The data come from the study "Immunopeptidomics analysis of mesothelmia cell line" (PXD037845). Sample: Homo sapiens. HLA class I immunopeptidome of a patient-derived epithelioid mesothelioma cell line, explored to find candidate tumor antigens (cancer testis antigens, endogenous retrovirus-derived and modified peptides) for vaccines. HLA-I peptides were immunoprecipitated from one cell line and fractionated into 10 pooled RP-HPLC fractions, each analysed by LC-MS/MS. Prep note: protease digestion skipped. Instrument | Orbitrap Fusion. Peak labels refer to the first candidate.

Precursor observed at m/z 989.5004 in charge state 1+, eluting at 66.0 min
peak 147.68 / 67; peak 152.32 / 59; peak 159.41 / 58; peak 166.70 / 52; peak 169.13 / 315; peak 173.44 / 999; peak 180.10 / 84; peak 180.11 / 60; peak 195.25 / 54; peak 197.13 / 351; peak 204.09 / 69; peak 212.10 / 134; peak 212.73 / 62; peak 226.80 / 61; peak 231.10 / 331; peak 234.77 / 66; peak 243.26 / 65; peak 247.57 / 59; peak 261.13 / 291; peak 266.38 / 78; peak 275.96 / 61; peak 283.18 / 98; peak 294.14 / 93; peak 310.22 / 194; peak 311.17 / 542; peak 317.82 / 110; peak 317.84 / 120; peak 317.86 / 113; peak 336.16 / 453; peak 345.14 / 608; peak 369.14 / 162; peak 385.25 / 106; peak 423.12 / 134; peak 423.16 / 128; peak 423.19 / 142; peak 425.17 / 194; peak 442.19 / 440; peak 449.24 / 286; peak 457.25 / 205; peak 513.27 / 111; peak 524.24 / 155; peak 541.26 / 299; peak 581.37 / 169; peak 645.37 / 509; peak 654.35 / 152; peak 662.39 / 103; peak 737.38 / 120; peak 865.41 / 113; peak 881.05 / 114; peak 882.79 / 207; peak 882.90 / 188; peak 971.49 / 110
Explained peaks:
b2 231.10
int PVI 310.22
int NPV 311.17
y3 336.16
b3 345.14
y4-64 385.25
b4-17 425.17
b4 442.19
y4 449.24
int PVIM[Oxidation] 457.25
a5 513.27
b5-17 524.24
b5 541.26
y6-64 581.37
y6 645.37
b6 654.35
b7-64 737.38
parent-18 971.49
Rank 1: TENPVIM[Oxidation]GL (almost certain)
Modified residues: oxidation on M7
Formula: C42H72N10O15S
Error: +3.2 ppm
Bonds covered: 5 of 8
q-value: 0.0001
Source protein: Probable ATP-dependent RNA helicase DDX6 (DDX6, P26196)
Taxon: Homo sapiens
Neutral mass: 988.493 Da